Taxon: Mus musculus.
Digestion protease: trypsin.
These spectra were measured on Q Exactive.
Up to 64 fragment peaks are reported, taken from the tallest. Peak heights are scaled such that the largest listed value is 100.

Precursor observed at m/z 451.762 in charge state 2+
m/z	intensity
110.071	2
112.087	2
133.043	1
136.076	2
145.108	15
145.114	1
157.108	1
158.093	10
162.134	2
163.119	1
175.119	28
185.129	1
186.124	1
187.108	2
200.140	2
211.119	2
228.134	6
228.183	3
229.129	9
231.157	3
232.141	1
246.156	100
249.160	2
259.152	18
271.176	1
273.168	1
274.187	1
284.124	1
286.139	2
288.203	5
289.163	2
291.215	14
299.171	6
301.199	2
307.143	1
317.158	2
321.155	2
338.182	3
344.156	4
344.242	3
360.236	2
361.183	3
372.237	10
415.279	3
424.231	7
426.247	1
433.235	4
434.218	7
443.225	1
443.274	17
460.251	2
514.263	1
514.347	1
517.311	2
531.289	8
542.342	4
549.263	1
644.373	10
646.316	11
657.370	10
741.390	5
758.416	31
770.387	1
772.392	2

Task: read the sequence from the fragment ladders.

The precursor's neutral mass is 901.509 Da, given m/z 451.762 and charge 2+.

Stepping through the y ions from the C-terminus, beginning from water plus a proton (19.018):
y1 175.119: +156.101 = R
y2 246.156: +71.037 = A
y3 361.183: +115.027 = D
y4 460.251: +99.068 = V
y5 531.289: +71.038 = A
y6 644.373: +113.084 = L/I
MH+ minus the last y ion: 258.14 = N with the terminal +144.10

The b series is read from the N-terminus and starts from a proton (1.007):
b1 259.152: +258.145 = N with the terminal +144.10
b2 372.237: +113.085 = L/I
b3 443.274: +71.037 = A
b4 542.342: +99.068 = V
b5 657.370: +115.028 = D
Last b -> MH+ - H2O (whole peptide): 227.14 = a gap (could be A + R, or L/I + N, or Q + V, in either order)

The matched peptide reads [iTRAQ4plex]-NLAVDAR and has a calculated mass of 901.510 Da. The ladders do not distinguish L from I.

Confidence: 99%
Interpreted peaks:
m/z 112.09: imm(R-NH3)
m/z 145.11: intact tag
m/z 157.11: y1-H2O+
m/z 158.09: y1-NH3+
m/z 175.12: y1+
m/z 185.13: internal LA
m/z 229.13: y2-NH3+
m/z 231.16: a1+
m/z 246.16: y2+
m/z 259.15: b1+
m/z 286.14: internal AVD
m/z 344.16: y3-NH3+
m/z 344.24: a2+
m/z 361.18: y3+
m/z 372.24: b2+
m/z 415.28: a3+
m/z 426.25: b3-NH3+
m/z 443.23: y4-NH3+
m/z 443.27: b3+
m/z 460.25: y4+
m/z 514.26: y5-NH3+
m/z 514.35: a4+
m/z 531.29: y5+
m/z 542.34: b4+
m/z 644.37: y6+
m/z 657.37: b5+